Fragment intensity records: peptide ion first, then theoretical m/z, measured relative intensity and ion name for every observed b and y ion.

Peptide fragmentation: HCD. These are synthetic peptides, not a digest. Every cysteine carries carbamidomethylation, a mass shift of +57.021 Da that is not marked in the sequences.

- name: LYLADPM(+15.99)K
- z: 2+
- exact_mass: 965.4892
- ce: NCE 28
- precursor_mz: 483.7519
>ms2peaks
147.113	1.6 y1
277.155	59.3 b2
294.148	1.7 y2
345.678	4.5 y6^2+
390.239	6.7 b3
391.201	60.7 y3
427.210	3.2 y7^2+
461.276	0.9 b4
506.228	10.1 y4
576.303	1.3 b5
577.265	35.0 y5
673.356	0.6 b6
690.349	100.0 y6
820.391	0.5 b7
853.412	20.1 y7

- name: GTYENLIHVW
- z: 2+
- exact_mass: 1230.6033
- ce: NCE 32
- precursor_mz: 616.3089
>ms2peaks
159.076	25.4 b2
205.097	30.6 y1
304.166	24.2 y2
441.224	100.0 y3
554.309	35.7 y4
667.393	18.4 y5
781.436	43.9 y6
910.478	44.6 y7
928.452	13.8 b8
1073.542	19.4 y8

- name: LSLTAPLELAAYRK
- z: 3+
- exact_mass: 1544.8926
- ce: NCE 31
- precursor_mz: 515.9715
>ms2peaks
147.113	8.2 y1
201.123	43.7 b2
304.679	2.9 y5^2+
314.207	4.7 b3
361.221	3.5 y6^2+
466.277	5.3 y3
482.285	4.4 y8^2+
530.811	100.0 y9^2+
537.314	12.9 y4
566.330	48.5 y10^2+
608.352	23.9 y5
616.854	46.4 y11^2+
673.396	33.4 y12^2+
716.912	32.5 y13^2+
721.436	13.1 y6
850.478	15.9 y7
963.562	6.5 y8
1060.615	35.5 y9
1131.652	5.8 y10

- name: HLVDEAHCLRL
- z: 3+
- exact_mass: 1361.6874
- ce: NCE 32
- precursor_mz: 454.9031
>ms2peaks
132.102	24.0 y1
251.150	55.1 b2
288.203	11.2 y2
349.692	62.8 y5^2+
385.211	21.1 y6^2+
401.287	20.1 y3
449.732	8.7 y7^2+
465.246	21.7 b4
507.245	22.8 y8^2+
556.779	42.9 y9^2+
561.318	100.0 y4
594.288	31.3 b5
613.322	24.2 y10^2+
665.325	26.6 b6
698.377	36.8 y5
769.414	17.0 y6
898.456	6.2 y7
1013.483	26.7 y8

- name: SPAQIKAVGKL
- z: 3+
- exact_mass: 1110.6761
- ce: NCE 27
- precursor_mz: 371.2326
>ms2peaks
132.102	19.7 y1
185.092	17.7 b2
244.166	4.6 y5^2+
256.129	4.3 b3
260.197	7.0 y2
308.213	4.2 y6^2+
313.187	5.6 b6^2+
317.218	23.4 y3
364.755	3.9 y7^2+
384.188	11.8 b4
416.287	14.3 y4
428.784	12.9 y8^2+
464.303	100.0 y9^2+
487.324	32.1 y5
490.798	3.2 b10^2+
497.272	4.9 b5
512.829	67.7 y10^2+
615.419	24.1 y6
696.404	2.6 b7
728.503	19.3 y7
795.472	1.6 b8
856.561	6.8 y8
927.599	5.8 y9

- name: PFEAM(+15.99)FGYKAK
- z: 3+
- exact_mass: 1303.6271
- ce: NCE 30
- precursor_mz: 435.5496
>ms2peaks
147.113	41.7 y1
218.150	20.3 y2
245.128	33.5 b2
283.668	14.1 y5^2+
346.245	25.0 y3
357.203	11.7 y6^2+
374.171	41.1 b3
430.720	7.5 y7^2+
445.208	100.0 b4
466.239	22.8 y8^2+
509.308	31.3 y4
530.760	13.3 y9^2+
566.330	82.4 y5
592.244	33.0 b5
604.294	30.2 y10^2+
713.398	60.6 y6
860.433	9.2 y7
931.471	17.8 y8

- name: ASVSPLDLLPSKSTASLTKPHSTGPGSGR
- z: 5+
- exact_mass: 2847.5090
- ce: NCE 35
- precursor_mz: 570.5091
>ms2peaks
159.076	50.9 b2
175.119	23.7 y1
232.140	2.6 y2
237.127	18.5 y5^2+
258.145	12.6 b3
265.638	5.9 y6^2+
319.172	3.0 y3
345.177	20.2 b4
376.194	11.6 y4
428.207	11.4 y9^2+
432.234	4.8 y13^3+
442.230	3.0 b5
473.247	21.0 y5
476.733	50.2 y10^2+
530.268	31.7 y6
540.781	12.9 y11^2+
590.315	24.0 y18^3+
591.305	23.3 y12^2+
619.326	14.9 y19^3+
631.316	19.6 y7
647.847	13.8 y13^2+
651.676	100.0 y20^3+
670.341	6.7 b7
689.371	26.0 y21^3+
718.348	30.6 y8
726.881	26.5 y15^2+
727.066	5.5 y22^3+
765.408	31.4 y23^3+
777.405	28.1 y16^2+
777.922	20.1 b16^2+
803.103	19.7 y24^3+
820.921	37.5 y17^2+
855.407	8.1 y9
884.969	7.5 y18^2+
928.485	10.1 y19^2+
952.460	63.6 y10
977.011	47.5 y20^2+
1080.554	6.0 y11
1181.602	8.1 y12

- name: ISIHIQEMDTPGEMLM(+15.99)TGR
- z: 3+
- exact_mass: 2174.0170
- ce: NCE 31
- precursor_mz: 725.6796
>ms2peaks
175.119	26.4 y1
201.123	11.5 b2
232.140	3.6 y2
297.157	1.9 y5^2+
333.188	13.9 y3
362.678	2.4 y6^2+
411.229	2.4 b7^2+
451.266	24.0 b4
480.223	20.5 y4
504.236	100.0 y9^2+
534.263	3.5 b9^2+
554.760	3.2 y10^2+
564.350	20.8 b5
584.787	10.1 b10^2+
593.308	28.6 y5
692.409	14.3 b6
724.348	33.7 y6
791.866	3.4 b14^2+
821.452	28.6 b7
848.408	2.8 b15^2+
853.391	15.7 y7
910.412	34.5 y8
952.492	15.7 b8
1007.465	52.1 y9
1067.519	27.0 b9
1168.567	23.6 b10

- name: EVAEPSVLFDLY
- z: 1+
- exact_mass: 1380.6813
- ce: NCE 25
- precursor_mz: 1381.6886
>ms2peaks
182.081	0.6 y1
229.118	2.2 b2
295.165	1.1 y2
300.155	3.0 b3
429.198	16.0 b4
557.261	2.0 y4
613.283	7.4 b6
670.345	7.4 y5
712.351	40.3 b7
769.413	4.9 y6
825.435	50.4 b8
953.498	100.0 y8
972.504	39.5 b9
1082.540	11.6 y9
1087.531	32.8 b10
1153.578	6.5 y10
1200.615	41.2 b11

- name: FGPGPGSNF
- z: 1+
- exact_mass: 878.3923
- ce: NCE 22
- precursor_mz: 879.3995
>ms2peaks
302.150	0.5 b3
359.171	1.2 b4
367.161	0.1 y3
424.183	0.1 y4
456.224	1.6 b5
513.246	4.9 b6
521.235	31.1 y5
578.257	4.1 y6
600.278	8.8 b7
675.310	100.0 y7
714.321	10.0 b8
732.331	10.4 y8

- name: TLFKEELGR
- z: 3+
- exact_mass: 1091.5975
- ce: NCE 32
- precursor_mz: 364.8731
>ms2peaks
175.119	9.0 y1
215.139	9.0 b2
232.140	12.6 y2
345.224	17.9 y3
366.206	36.2 y6^2+
439.740	24.5 y7^2+
474.267	25.0 y4
496.282	2.9 y8^2+
603.310	100.0 y5
619.345	0.9 b5
731.405	20.6 y6
878.473	3.3 y7

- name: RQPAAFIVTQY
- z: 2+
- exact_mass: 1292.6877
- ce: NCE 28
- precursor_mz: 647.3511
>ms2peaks
182.081	11.7 y1
262.651	0.8 b5^2+
285.167	5.9 b2
310.140	23.6 y2
336.185	10.8 b6^2+
392.727	34.4 b7^2+
411.187	23.0 y3
442.261	21.6 b8^2+
453.257	3.5 b4
492.785	21.1 b9^2+
510.256	4.0 y4
524.294	14.8 b5
556.814	1.8 b10^2+
623.340	1.4 y5
671.362	66.5 b6
770.408	0.9 y6
784.446	100.0 b7
883.515	98.9 b8
984.562	38.6 b9
1009.535	0.8 y9
1112.621	8.5 b10

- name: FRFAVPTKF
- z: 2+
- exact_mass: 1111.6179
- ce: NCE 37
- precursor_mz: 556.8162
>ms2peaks
166.086	14.8 y1
294.181	21.4 y2
304.177	7.1 b2
359.705	1.9 b6^2+
395.229	3.1 y3
451.245	3.1 b3
474.277	2.4 b8^2+
483.282	4.8 y8^2+
492.282	6.9 y4
522.282	31.1 b4
621.351	100.0 b5
718.404	1.5 b6
819.451	28.5 b7
947.546	3.7 b8
965.557	1.6 y8

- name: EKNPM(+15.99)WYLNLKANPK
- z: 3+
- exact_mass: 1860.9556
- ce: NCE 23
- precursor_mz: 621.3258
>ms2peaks
147.113	6.7 y1
244.166	8.9 y2
258.145	15.6 b2
279.174	1.6 y5^2+
335.716	3.7 y6^2+
358.208	2.8 y3
372.188	35.7 b3
392.737	5.8 y7^2+
429.246	7.2 y4
449.279	6.3 y8^2+
483.213	2.3 b7^2+
530.811	4.7 y9^2+
539.755	1.7 b8^2+
557.341	9.0 y5
623.851	7.8 y10^2+
653.318	2.7 b10^2+
670.425	4.9 y6
697.368	5.0 y11^2+
745.895	100.0 y12^2+
784.468	8.7 y7
802.916	61.8 y13^2+
809.906	2.7 b13^2+
858.432	2.6 b14^2+
897.552	4.2 y8
965.419	1.8 b7
1060.615	1.8 y9
1192.546	1.5 b9
1246.694	2.8 y10